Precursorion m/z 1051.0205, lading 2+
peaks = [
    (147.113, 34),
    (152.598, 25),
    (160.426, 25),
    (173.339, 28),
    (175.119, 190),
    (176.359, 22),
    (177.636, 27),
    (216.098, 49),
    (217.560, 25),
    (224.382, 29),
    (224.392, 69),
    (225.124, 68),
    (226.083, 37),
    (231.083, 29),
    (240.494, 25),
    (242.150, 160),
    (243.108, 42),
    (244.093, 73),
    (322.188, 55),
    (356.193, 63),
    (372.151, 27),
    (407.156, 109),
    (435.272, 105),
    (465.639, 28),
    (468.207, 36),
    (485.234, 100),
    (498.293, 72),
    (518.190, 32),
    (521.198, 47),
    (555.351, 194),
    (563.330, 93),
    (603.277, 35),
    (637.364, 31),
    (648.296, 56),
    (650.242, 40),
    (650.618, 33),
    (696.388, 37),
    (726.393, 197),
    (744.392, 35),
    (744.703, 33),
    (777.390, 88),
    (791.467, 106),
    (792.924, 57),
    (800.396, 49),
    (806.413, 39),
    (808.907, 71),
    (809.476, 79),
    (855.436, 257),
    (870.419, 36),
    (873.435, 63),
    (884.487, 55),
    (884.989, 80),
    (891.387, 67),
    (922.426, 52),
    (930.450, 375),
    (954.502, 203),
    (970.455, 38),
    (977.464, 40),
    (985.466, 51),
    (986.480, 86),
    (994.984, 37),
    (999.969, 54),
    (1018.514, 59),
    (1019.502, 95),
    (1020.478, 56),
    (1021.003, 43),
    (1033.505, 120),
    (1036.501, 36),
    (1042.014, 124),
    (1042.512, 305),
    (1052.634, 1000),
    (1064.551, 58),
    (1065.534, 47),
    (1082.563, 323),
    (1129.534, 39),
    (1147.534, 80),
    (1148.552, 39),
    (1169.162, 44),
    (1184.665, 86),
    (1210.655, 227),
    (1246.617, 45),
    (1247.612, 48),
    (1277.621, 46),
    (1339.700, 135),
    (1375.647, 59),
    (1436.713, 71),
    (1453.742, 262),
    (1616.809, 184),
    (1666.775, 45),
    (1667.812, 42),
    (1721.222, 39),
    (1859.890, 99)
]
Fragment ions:
y1: 175.12
y2: 322.19
y3: 435.27
y4: 563.33
y5: 726.39
y6: 855.44
y7: 954.50
y8: 1082.56
y9: 1210.66
y10: 1339.70
y11: 1453.74
y12: 1616.81
y12²⁺: 808.91
y13²⁺: 873.44
y14: 1859.89
y14²⁺: 930.45
b2: 242.15
b3: 356.19
b4: 485.23
b5: 648.30
b7: 891.39
b9: 1147.53
b10: 1246.62
b11: 1375.65
b13: 1666.78
y8-H2O: 1064.55
y8-NH3: 1065.53
y11-NH3: 1436.71
y12-NH3²⁺: 800.40
y15-H2O²⁺: 985.47
b2-NH3: 225.12
b4-NH3: 468.21
b9-H2O: 1129.53
parent-H2O²⁺: 1042.01
parent-NH3²⁺: 1042.51
int NE-CO: 216.10
int NE-H2O: 226.08
int QN: 243.11
int NE: 244.09
int QNE: 372.15
int NEY: 407.16
int NEYN: 521.20
b10+i: 1247.61
Sequence: LQNEYNEKQVEYQLFR (prob. 99%)
Molecular formula: C94H141N25O30
Theoretical neutral mass: 2100.0276 Da
Mass error: -0.6 ppm
Intensity explained: 58%
Cleavages seen: 14 of 15
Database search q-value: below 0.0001
Species: Drosophila melanogaster
Neutral mass: 2100.026 Da
Order taken from the database: L1-Q2

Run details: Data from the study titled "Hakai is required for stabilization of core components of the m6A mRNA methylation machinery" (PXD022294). Organism: Drosophila melanogaster. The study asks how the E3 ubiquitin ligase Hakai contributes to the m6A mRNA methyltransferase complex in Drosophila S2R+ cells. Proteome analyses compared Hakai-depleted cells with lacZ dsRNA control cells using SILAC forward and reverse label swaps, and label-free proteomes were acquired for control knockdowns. The enzyme used for digestion was trypsin. The instrument was Q Exactive Plus, and the fragmentation method was HCD.